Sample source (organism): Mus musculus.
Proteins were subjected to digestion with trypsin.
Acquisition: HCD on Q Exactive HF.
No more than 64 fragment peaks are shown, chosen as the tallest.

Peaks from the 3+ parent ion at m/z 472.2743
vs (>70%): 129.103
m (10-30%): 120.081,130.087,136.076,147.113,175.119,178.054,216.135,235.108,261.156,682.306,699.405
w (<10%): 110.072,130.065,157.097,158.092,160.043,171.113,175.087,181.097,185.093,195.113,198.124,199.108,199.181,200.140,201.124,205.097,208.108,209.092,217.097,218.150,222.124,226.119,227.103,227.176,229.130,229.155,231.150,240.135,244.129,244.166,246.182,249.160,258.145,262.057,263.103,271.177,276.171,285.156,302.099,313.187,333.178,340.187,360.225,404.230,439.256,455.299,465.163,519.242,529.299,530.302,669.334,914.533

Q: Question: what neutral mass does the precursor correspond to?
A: It comes to 1413.801 Da, via (m/z − 1.00728) × 3.

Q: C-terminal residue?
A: Lysine (K)

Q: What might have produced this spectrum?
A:
* FKQPSKPEIVNK: 99%

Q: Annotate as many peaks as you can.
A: [(120.08, "Imm-F"), (129.10, "y(1)-H2O"), (130.09, "y(1)-NH3"), (147.11, "y(1)"), (244.13, "y(2)-NH3"), (261.16, "y(2)"), (276.17, "b(2)"), (313.19, "internal-PSK"), (340.19, "internal-PEI"), (360.23, "y(3)"), (404.23, "b(3)"), (439.26, "internal-PEIV"), (455.30, "y(4)-H2O"), (699.41, "y(6)"), (914.53, "y(8)")]

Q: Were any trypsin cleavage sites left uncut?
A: Yes, 1; the enzyme did not cut after K2.

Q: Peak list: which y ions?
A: y1, y2, y3, y6 and y8.